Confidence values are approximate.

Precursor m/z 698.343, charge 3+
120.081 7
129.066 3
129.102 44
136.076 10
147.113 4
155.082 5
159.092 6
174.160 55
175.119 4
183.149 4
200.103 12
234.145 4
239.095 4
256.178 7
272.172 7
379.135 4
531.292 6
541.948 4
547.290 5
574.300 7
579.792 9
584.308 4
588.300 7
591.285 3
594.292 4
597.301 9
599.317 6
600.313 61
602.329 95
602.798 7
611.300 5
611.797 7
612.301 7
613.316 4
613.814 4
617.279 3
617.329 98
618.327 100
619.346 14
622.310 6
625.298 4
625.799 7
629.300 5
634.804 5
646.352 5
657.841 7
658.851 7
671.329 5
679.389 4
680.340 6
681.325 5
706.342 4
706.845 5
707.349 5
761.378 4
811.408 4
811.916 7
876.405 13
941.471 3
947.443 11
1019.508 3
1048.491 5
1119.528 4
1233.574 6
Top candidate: GAALTFAQ(deam)VNATADDANNISK
Posterior probability: 0.75
Runners-up: GAALTFAQVN(deam)ATADDANNISK, probability 0.10
Measured neutral mass: 2092.007 Da
Assigned peaks, assuming the first: imm(F) at 120.081, b2 at 129.066, y1-H2O at 129.102, y1 at 147.113, b3 at 200.103, y2 at 234.145, y6 at 646.352, b8 at 761.378, y8 at 876.405, y9 at 947.443, y10 at 1048.491, y11 at 1119.528, y12 at 1233.574

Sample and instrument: The sample: organism: Lactiplantibacillus plantarum; strain: PCM 2675; material: extracellular vesicles; medium: MRS agar. Protease for the digest: trypsin. Instrument used: Q Exactive HF.